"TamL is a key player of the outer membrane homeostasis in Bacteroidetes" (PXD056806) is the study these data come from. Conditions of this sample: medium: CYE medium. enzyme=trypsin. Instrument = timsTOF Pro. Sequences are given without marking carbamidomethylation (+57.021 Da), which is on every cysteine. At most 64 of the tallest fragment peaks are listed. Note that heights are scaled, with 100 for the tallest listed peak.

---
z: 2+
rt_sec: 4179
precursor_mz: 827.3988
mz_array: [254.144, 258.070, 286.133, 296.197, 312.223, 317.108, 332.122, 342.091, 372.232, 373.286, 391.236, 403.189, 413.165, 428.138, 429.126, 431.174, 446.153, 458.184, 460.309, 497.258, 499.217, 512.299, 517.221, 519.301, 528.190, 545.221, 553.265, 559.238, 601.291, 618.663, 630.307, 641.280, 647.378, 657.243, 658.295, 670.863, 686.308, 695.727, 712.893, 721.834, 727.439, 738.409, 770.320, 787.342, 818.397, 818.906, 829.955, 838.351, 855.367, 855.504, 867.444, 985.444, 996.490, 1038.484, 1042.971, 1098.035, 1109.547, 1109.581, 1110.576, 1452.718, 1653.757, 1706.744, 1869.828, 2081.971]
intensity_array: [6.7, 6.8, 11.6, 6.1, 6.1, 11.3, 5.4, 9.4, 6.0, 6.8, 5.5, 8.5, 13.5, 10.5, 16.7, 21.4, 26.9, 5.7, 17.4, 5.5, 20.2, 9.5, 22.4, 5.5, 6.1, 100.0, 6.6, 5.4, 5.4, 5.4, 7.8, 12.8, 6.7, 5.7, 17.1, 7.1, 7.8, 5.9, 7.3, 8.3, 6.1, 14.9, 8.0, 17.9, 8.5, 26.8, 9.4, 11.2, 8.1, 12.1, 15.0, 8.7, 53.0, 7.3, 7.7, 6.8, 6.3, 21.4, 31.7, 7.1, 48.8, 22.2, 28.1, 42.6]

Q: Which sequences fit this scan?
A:
1. NSDEVIEEYDSIIK: 99%

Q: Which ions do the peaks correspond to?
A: 545.221 [b5], 996.490 [y8], 446.153 [b4], 1109.581 [y9], 787.342 [b7], 460.309 [y4], 658.295 [b6], 429.126 [b4-NH3], 867.444 [y7], 738.409 [y6], 641.280 [b6-NH3], 317.108 [b3], 428.138 [b4-H2O], 818.397 [prec-H2O++], 770.320 [b7-NH3], 630.307 [a6], 1452.718 [y12], 373.286 [y3], 528.190 [b5-NH3]